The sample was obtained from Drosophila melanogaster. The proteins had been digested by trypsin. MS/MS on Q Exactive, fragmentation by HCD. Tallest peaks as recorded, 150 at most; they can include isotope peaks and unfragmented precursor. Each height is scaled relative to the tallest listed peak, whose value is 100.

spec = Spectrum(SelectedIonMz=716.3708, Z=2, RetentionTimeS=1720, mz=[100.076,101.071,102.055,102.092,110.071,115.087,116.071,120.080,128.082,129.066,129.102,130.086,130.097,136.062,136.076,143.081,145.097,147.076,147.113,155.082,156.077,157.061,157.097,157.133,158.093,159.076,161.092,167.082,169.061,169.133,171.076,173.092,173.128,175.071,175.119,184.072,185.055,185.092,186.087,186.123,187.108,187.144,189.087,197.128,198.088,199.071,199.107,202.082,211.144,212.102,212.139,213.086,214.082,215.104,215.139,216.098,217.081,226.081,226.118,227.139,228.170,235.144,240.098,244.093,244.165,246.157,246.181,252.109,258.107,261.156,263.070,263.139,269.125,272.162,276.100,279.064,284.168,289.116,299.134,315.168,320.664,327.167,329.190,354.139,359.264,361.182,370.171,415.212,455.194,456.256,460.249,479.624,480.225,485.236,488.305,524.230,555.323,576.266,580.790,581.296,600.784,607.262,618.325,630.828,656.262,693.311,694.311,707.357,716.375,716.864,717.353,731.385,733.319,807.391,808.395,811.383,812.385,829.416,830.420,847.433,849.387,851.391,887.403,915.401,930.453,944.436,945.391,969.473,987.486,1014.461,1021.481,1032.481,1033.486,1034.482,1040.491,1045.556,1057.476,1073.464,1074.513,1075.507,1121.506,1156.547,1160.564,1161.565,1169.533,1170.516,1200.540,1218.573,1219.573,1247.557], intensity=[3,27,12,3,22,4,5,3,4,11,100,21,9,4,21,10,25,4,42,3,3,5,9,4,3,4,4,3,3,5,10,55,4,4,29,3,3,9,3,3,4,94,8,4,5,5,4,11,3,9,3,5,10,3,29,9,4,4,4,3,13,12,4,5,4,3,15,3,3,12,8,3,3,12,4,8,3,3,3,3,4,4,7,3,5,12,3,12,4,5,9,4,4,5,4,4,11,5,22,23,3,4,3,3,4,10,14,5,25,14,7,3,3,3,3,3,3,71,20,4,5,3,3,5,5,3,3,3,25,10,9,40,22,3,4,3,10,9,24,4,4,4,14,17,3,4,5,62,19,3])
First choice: TAVKGEDNEELVK (0.99)
Modifications: none | Molecular formula: C60H102N16O24 | Calculated monoisotopic mass: 1430.7253 Da | Matched intensity: 32% | Bonds covered: 8 of 12 | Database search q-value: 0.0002 | From protein: Centrocortin, isoform A (Cen, Q9VIK6) | Precursor neutral mass: 1430.727 Da | Order taken from the database: T1-A2, G5-D7, N8-E9
What each peak is:
- y1-H2O, 129.102
- b2, 173.092
- y1, 147.113
- y9, 1032.481
- a2, 145.097
- y10²⁺ 13C, 581.296
- y10²⁺, 580.790
- y9 13C, 1033.486
- y1-NH3, 130.086
- y10 13C, 1161.565
- y2, 246.181
- y10, 1160.564
- y2-H2O, 228.170
- immonium E, 102.055
- b3, 272.162
- y9-H2O, 1014.461
- b10, 1073.464
- prec-H2O²⁺, 707.357
- y3, 359.264
- a3, 244.165
- y4, 488.305
- y6, 731.385
- b11-NH3, 1169.533
- b2-H2O, 155.082
- internal KGE, 315.168
- y9 13C2, 1034.482
- b9, 944.436